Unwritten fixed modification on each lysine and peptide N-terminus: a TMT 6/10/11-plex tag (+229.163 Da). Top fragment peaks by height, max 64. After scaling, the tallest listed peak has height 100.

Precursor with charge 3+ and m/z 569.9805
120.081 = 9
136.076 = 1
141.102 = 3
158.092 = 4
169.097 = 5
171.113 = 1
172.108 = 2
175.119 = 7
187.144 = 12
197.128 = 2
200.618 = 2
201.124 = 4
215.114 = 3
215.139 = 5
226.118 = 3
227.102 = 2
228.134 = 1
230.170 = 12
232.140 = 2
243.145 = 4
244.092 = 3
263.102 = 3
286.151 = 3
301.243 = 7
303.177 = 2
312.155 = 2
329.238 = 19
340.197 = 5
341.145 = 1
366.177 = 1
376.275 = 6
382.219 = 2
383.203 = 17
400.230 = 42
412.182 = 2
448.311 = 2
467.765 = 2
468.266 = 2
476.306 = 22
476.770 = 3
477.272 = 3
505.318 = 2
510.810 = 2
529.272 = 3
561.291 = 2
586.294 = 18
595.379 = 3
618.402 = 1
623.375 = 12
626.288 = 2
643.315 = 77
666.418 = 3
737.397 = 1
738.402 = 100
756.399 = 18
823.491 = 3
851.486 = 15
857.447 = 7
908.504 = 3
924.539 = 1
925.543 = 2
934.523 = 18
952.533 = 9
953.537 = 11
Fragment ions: y1 175.119, y2 232.140, y3 303.177, y4 400.230, y4 2+ 200.618, y5 529.272, y6 586.294, y7 643.315, y8 756.399, y9 857.447, b1 329.238, b2 476.306, b3 623.375, b4 738.402, b5 851.486, b6 952.533, y1-NH3 158.092, y2-NH3 215.114, y3-NH3 286.151, y4-H2O 382.219, y4-NH3 383.203, y7-NH3 626.288, b6-H2O 934.523, a1 301.243, a2 448.311, a3 595.379, a5 823.491, a6 924.539, int. PA-CO 141.102, int. PA 169.097, int. IG 171.113, int. IT-CO 187.144, int. IT-H2O 197.128, int. IT 215.139, int. PAG 226.118, int. EP 227.102, int. IGG 228.134, int. GGE 244.092, int. FD 263.102, int. GGEP 341.145, imm. F 120.081, intact tag 230.170
Peptide matches:
1. VFFDITIGGEPAGR: confident, 99%
PTMs: only the fixed ones
Precursor error: +0.1 ppm
Intensity explained: 88%
Cleavages seen: 13 of 13
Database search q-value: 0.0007
Neutral mass: 1706.920 Da
Order taken from the database: none

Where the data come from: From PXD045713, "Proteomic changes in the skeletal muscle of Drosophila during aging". Source organism: Drosophila melanogaster. Conditions of this sample: run type: fraction series; strain: w1118; material: thorax (skeletal muscle), male; mixed conditions: age 1 week and 8 weeks; fraction: 8. Digest: trypsin. Instrument: Orbitrap Fusion; fragmentation: HCD.